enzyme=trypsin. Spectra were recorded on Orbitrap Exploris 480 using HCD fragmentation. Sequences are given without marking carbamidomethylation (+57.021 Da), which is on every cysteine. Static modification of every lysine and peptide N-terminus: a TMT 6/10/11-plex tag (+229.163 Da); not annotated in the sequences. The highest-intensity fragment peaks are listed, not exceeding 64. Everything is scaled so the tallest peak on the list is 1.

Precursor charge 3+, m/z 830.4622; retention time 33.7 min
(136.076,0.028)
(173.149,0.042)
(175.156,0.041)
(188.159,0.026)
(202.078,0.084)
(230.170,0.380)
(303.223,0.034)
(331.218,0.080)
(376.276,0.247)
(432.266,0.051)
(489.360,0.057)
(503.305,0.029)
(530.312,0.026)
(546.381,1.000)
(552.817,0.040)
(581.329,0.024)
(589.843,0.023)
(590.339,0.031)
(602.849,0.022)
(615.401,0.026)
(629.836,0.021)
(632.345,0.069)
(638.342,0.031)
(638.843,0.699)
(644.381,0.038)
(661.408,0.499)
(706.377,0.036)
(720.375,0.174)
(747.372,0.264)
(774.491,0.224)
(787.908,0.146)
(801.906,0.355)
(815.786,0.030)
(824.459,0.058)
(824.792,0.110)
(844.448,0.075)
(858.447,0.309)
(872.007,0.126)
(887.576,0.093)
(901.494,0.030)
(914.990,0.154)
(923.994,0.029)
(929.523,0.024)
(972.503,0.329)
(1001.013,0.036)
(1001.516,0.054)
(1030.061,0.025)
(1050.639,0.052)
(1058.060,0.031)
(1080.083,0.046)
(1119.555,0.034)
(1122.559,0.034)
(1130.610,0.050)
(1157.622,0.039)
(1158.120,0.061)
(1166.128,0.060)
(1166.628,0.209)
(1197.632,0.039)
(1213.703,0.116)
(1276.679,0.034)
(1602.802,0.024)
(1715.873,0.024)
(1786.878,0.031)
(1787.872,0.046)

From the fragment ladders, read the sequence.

The precursor at m/z 830.4622 with charge 3+ has a neutral mass of 2488.365 Da.

y series, reading in from the C-terminus, initial value water plus a proton (19.018):
y1 376.276: +357.258 = K(+229.16)
y2 489.360: +113.084 = L/I
y3 546.381: +57.021 = G
y4 661.408: +115.027 = perhaps D
y5 774.491: +113.083 = L/I
y6 887.576: +113.085 = L/I
y7 1050.639: +163.063 = Y
y8 1213.703: +163.064 = Y
Last y -> MH+ (whole peptide): 1275.67 = a gap, left open

Here is the b series, read from the N-terminus and starting from a proton (1.007):
b1 331.218: +330.211 = T with the terminal +229.16
b2 432.266: +101.048 = T
b3 503.305: +71.039 = A
b4 632.345: +129.040 = E
b5 747.372: +115.027 = D
b? 1276.679: +529.307 = a gap, left open
b? 1602.802: +326.123 = perhaps Y + Y
b? 1715.873: +113.071 = L/I

What the steps support is TTAED(529.307 Da)YYLL(115.027 Da)GLK; they leave the rest open. L stands for leucine or isoleucine, which have the same mass.

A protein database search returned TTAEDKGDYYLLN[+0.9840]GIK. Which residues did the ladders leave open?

529.307 Da is K[+229.1629]GD, whose residues add up to 529.306.
115.027 Da is N[+0.9840], whose residues add up to 115.027.
The whole peptide comes to 2488.367 Da, against 2488.365 measured.

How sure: 99%
Fragment annotation: immonium Y = 136.076, tag ion = 230.170, a1 = 303.223, b1 = 331.218, y1 = 376.276, b2 = 432.266, y2 = 489.360, b3 = 503.305, internal DKG = 530.312, y3 = 546.381, b6^2 = 552.817, b7^2 = 581.329, b8-H2O^2 = 629.836, b4 = 632.345, b8^2 = 638.843, y4-NH3 = 644.381, y4 = 661.408, b9^2 = 720.375, b5 = 747.372, y5 = 774.491, b10^2 = 801.906, p-H2O^3 = 824.459, p-NH3^3 = 824.792, b11^2 = 858.447, y11^2 = 872.007, y6 = 887.576, b12^2 = 914.990, y12^2 = 929.523, b13^2 = 972.503, b14^2 = 1001.013, b14^2 M+1 = 1001.516, y7 = 1050.639, y15^2 = 1080.083, y8 = 1213.703, b8 = 1276.679, b10 = 1602.802, b11 = 1715.873